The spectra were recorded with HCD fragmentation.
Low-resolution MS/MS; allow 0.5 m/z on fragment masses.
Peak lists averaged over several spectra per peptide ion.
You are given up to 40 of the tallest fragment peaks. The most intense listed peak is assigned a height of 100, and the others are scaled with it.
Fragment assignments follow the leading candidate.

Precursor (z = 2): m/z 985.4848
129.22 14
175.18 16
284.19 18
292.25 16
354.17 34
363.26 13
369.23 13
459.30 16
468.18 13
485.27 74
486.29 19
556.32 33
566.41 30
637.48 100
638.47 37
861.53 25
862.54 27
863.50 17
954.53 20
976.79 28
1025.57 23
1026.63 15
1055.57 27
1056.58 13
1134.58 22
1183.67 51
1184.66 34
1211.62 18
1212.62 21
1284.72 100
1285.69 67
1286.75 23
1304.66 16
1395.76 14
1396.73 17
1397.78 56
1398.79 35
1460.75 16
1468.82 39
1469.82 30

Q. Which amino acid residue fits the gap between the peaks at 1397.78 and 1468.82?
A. Peak-to-peak difference 71.04; matches alanine (A), residue mass 71.04.

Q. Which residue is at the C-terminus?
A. Arginine, i.e. R.

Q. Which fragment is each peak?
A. y1 = 175.18; b4-17 = 354.17; b5-17 = 485.27; b5-17+i = 486.29; b6-17 = 556.32; y4 = 566.41; y5 = 637.48; y5+i = 638.47; y8 = 954.53; precursor-18(2+) = 976.79; y9 = 1055.57; y9+i = 1056.58; y11 = 1183.67; y11+i = 1184.66; y12 = 1284.72; y12+i = 1285.69; y13 = 1397.78; y13+i = 1398.79; y14 = 1468.82; y14+i = 1469.82

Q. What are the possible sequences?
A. KGANMAITGATAMDAPFFR (prob. 0.99)